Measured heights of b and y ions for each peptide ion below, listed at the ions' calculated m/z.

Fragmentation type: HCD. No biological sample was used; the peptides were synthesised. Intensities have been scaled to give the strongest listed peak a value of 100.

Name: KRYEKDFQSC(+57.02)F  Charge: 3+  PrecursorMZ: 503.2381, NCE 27
{166.086, 74} <y1>
{285.203, 2} <b2>
{289.158, 1} <b4²⁺>
{326.117, 20} <y2>
{353.206, 3} <b5²⁺>
{410.719, 4} <b6²⁺>
{413.149, 5} <y3>
{484.253, 7} <b7²⁺>
{548.283, 33} <b8²⁺>
{577.309, 6} <b4>
{591.799, 77} <b9²⁺>
{671.814, 100} <b10²⁺>
{705.404, 2} <b5>
{820.431, 4} <b6>
{967.500, 2} <b7>
{1095.558, 3} <b8>

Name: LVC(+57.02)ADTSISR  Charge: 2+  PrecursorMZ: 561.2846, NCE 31
{175.119, 3} <y1>
{213.160, 20} <b2>
{262.151, 5} <y2>
{339.674, 1} <y6²⁺>
{373.190, 8} <b3>
{375.235, 3} <y3>
{444.228, 1} <b4>
{455.208, 22} <y8²⁺>
{462.267, 9} <y4>
{504.743, 3} <y9²⁺>
{559.254, 1} <b5>
{563.315, 25} <y5>
{678.342, 35} <y6>
{749.379, 39} <y7>
{909.409, 100} <y8>
{1008.478, 5} <y9>

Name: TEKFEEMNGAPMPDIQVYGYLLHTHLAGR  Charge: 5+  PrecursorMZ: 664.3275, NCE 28
{175.119, 13} <y1>
{231.098, 16} <b2>
{232.140, 5} <y2>
{303.178, 9} <y3>
{359.193, 4} <b3>
{396.217, 12} <y7²⁺>
{416.262, 5} <y4>
{452.759, 14} <y8²⁺>
{467.586, 8} <y12³⁺>
{505.218, 6} <b8²⁺>
{506.261, 4} <b4>
{509.301, 13} <y9²⁺>
{533.729, 23} <b9²⁺>
{553.320, 28} <y5>
{569.248, 5} <b10²⁺>
{590.833, 9} <y10²⁺>
{619.332, 74} <y16³⁺>
{619.344, 74} <y11²⁺>
{635.304, 8} <b5>
{651.683, 65} <y17³⁺>
{654.368, 29} <y6>
{695.363, 15} <y18³⁺>
{700.875, 100} <y12²⁺>
{727.714, 16} <y19³⁺>
{750.410, 57} <y13²⁺>
{764.346, 14} <b6>
{770.400, 6} <y21³⁺>
{791.427, 40} <y7>
{808.414, 3} <y22³⁺>
{814.439, 26} <y14²⁺>
{870.981, 8} <y15²⁺>
{895.387, 10} <b7>
{904.511, 18} <y8>
{928.494, 14} <y16²⁺>
{977.021, 72} <y17²⁺>
{1017.595, 7} <y9>
{1042.541, 6} <y18²⁺>
{1066.451, 7} <b9>
{1137.488, 13} <b10>
{1237.680, 9} <y11>
{1400.743, 6} <y12>

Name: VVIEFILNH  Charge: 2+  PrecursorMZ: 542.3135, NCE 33
{156.077, 100} <y1>
{199.144, 60} <b2>
{270.120, 49} <y2>
{383.204, 32} <y3>
{496.288, 14} <y4>
{643.356, 57} <y5>
{772.399, 38} <y6>
{885.483, 27} <y7>

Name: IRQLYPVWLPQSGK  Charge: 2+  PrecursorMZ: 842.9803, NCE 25
{147.113, 4} <y1>
{204.134, 6} <y2>
{270.192, 3} <b2>
{291.166, 19} <y3>
{398.251, 1} <b3>
{419.225, 2} <y4>
{435.763, 1} <b7²⁺>
{511.335, 5} <b4>
{516.278, 100} <y5>
{528.803, 4} <b8²⁺>
{585.345, 2} <b9²⁺>
{629.362, 20} <y6>
{633.872, 1} <b10²⁺>
{674.398, 27} <b5>
{741.417, 1} <b12²⁺>
{769.928, 1} <b13²⁺>
{771.451, 1} <b6>
{786.438, 1} <y13²⁺>
{815.441, 14} <y7>
{870.520, 18} <b7>
{1011.562, 23} <y9>
{1056.599, 20} <b8>
{1169.683, 76} <b9>
{1174.625, 3} <y10>
{1287.710, 1} <y11>
{1394.794, 5} <b11>
{1415.768, 3} <y12>
{1481.826, 3} <b12>
{1538.848, 3} <b13>

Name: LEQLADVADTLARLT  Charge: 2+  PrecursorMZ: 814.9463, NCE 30
{120.066, 1} <y1>
{233.150, 2} <y2>
{243.134, 33} <b2>
{371.193, 100} <b3>
{389.251, 15} <y3>
{460.288, 17} <y4>
{484.277, 18} <b4>
{555.314, 11} <b5>
{573.372, 12} <y5>
{670.341, 12} <b6>
{674.420, 30} <y6>
{693.883, 3} <y13²⁺>
{698.875, 2} <b13²⁺>
{769.409, 7} <b7>
{789.446, 36} <y7>
{840.446, 3} <b8>
{860.484, 83} <y8>
{959.552, 35} <y9>
{1074.579, 69} <y10>
{1145.616, 82} <y11>
{1258.700, 31} <y12>
{1386.759, 8} <y13>
{1396.743, 1} <b13>
{1515.801, 1} <y14>

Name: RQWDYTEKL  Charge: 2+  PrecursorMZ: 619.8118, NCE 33
{132.102, 3} <y1>
{260.197, 50} <y2>
{285.167, 6} <b2>
{293.640, 2} <b4²⁺>
{375.172, 1} <b5²⁺>
{389.239, 7} <y3>
{425.696, 4} <b6²⁺>
{471.246, 8} <b3>
{490.217, 1} <b7²⁺>
{490.287, 3} <y4>
{554.265, 3} <b8²⁺>
{586.273, 95} <b4>
{653.350, 7} <y5>
{749.337, 33} <b5>
{768.377, 1} <y6>
{850.384, 39} <b6>
{954.457, 1} <y7>
{979.427, 100} <b7>
{1107.522, 5} <b8>

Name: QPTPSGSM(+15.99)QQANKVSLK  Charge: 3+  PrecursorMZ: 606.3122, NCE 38
{147.113, 75} <y1>
{226.119, 51} <b2>
{260.197, 23} <y2>
{347.229, 76} <y3>
{446.297, 29} <y4>
{574.392, 16} <y5>
{581.816, 10} <y10²⁺>
{625.332, 10} <y11²⁺>
{653.843, 23} <y12²⁺>
{688.435, 22} <y6>
{697.359, 37} <y13²⁺>
{745.885, 100} <y14²⁺>
{759.472, 35} <y7>
{796.409, 10} <y15²⁺>
{887.531, 26} <y8>
{1015.589, 13} <y9>

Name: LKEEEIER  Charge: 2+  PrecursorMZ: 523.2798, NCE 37
{175.119, 16} <y1>
{242.186, 7} <b2>
{304.162, 4} <y2>
{371.229, 5} <b3>
{417.246, 10} <y3>
{466.738, 25} <y7²⁺>
{500.271, 1} <b4>
{546.288, 14} <y4>
{629.314, 1} <b5>
{675.331, 32} <y5>
{742.398, 1} <b6>
{804.373, 100} <y6>
{871.441, 1} <b7>
{932.468, 9} <y7>

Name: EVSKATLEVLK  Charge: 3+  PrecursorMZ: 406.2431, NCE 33
{147.113, 94} <y1>
{180.136, 2} <y3²⁺>
{229.118, 30} <b2>
{260.197, 100} <y2>
{359.265, 51} <y3>
{451.289, 8} <y8²⁺>
{479.266, 53} <b9²⁺>
{488.308, 91} <y4>
{494.806, 15} <y9²⁺>
{515.282, 5} <b5>
{601.392, 38} <y5>
{702.440, 25} <y6>
{729.414, 7} <b7>
{773.477, 50} <y7>
{901.572, 2} <y8>

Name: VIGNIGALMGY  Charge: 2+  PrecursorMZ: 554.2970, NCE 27
{182.081, 89} <y1>
{213.160, 11} <b2>
{239.103, 100} <y2>
{370.143, 27} <y3>
{384.224, 15} <b4>
{483.227, 10} <y4>
{497.308, 14} <b5>
{554.330, 6} <b6>
{625.367, 13} <b7>
{738.451, 18} <b8>
{926.513, 8} <b10>

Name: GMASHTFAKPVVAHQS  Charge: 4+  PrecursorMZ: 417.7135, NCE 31
{106.050, 3} <y1>
{189.069, 32} <b2>
{234.108, 33} <y2>
{369.201, 91} <y7²⁺>
{371.167, 61} <y3>
{409.550, 5} <b12³⁺>
{433.248, 6} <y8²⁺>
{441.239, 17} <y12³⁺>
{442.204, 33} <y4>
{470.249, 17} <y13³⁺>
{493.928, 18} <y14³⁺>
{541.273, 82} <y5>
{592.825, 17} <y11²⁺>
{640.341, 39} <y6>
{737.394, 100} <y7>
{936.526, 6} <y9>

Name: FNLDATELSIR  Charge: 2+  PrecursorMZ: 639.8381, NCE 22
{175.119, 5} <y1>
{262.119, 100} <b2>
{288.203, 5} <y2>
{359.708, 1} <y6²⁺>
{375.203, 17} <b3>
{375.235, 8} <y3>
{395.227, 1} <y7²⁺>
{452.740, 1} <y8²⁺>
{488.319, 13} <y4>
{490.230, 14} <b4>
{509.282, 8} <y9²⁺>
{561.267, 9} <b5>
{566.304, 5} <y10²⁺>
{617.362, 17} <y5>
{662.314, 3} <b6>
{718.409, 29} <y6>
{789.446, 25} <y7>
{791.357, 2} <b7>
{904.473, 42} <y8>
{991.473, 1} <b9>
{1017.557, 35} <y9>
{1104.557, 1} <b10>
{1131.600, 3} <y10>